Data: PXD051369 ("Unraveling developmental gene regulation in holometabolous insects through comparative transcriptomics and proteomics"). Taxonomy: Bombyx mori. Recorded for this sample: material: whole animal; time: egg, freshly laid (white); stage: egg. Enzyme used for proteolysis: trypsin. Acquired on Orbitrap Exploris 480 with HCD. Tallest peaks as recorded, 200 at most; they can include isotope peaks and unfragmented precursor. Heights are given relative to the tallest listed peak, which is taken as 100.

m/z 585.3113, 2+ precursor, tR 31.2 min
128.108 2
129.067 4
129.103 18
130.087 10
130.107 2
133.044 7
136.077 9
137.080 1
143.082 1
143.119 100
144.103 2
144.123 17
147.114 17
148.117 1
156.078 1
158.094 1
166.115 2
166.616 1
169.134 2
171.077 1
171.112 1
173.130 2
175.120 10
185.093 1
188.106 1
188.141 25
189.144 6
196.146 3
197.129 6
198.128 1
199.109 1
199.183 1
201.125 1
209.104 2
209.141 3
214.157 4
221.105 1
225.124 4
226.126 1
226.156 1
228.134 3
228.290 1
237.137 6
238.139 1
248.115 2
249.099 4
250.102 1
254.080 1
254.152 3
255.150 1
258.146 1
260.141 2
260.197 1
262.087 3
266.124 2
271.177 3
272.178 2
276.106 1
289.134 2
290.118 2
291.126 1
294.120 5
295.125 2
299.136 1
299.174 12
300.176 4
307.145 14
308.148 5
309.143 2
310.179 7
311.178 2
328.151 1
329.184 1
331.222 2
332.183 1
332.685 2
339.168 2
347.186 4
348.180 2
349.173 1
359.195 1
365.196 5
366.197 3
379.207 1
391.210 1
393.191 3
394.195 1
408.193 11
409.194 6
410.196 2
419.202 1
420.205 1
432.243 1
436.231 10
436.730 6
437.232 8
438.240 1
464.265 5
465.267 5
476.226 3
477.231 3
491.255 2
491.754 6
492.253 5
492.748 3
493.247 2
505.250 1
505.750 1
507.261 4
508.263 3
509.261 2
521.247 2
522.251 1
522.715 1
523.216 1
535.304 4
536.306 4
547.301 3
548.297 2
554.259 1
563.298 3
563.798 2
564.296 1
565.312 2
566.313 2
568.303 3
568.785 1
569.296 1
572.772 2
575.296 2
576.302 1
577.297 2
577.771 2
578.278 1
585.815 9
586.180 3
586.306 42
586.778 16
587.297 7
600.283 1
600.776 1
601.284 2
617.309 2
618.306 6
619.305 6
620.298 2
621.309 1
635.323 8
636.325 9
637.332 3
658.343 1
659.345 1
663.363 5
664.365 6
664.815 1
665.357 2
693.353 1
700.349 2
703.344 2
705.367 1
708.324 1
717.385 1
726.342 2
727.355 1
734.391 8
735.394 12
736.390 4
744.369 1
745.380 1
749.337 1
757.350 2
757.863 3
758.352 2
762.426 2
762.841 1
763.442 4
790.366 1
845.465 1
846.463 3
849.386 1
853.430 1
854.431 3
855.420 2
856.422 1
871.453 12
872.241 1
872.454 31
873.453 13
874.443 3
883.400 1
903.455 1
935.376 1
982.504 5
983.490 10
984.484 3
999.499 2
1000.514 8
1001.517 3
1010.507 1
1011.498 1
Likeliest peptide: [Carbamidomethyl]-IQHVQVTC[Carbamidomethyl]K 90%
Chemical formula: C49H84N16O15S
Monoisotopic mass: 1168.6023 Da
Backbone bonds with an ion: 8 of 8
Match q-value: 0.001
Order not shown by the fragments: none
Interpreted peaks:
129.103,y1-H2O
130.087,y1-NH3
130.107,y1-H2O 13C
133.044,immonium C(cam)
143.119,a1
144.123,a1 13C
147.114,y1
148.117,y1 13C
171.112,b1
173.130,internal-VT-CO
201.125,internal-VT
209.141,internal-HV-CO
228.134,internal-VQ
237.137,internal-HV
238.139,internal-HV 13C
262.087,internal-TC[Carbamidomethyl]
266.124,internal-QH
271.177,a2
289.134,y2-H2O
290.118,y2-NH3
299.174,b2
300.176,b2 13C
307.145,y2
308.148,y2 13C
329.184,internal-QVT
332.183,b5^2
365.196,internal-QHV
408.193,y3
409.194,y3 13C
410.196,y3 13C2
419.202,b3-NH3
432.243,b7^2
436.231,b3
464.265,internal-HVQV
491.255,y8-H2O^2
507.261,y4
535.304,b4
617.309,y5-H2O
635.323,y5
663.363,b5
734.391,y6
762.426,b6
845.465,b7-H2O
846.463,b7-NH3
853.430,y7-H2O
854.431,y7-NH3
871.453,y7
999.499,y8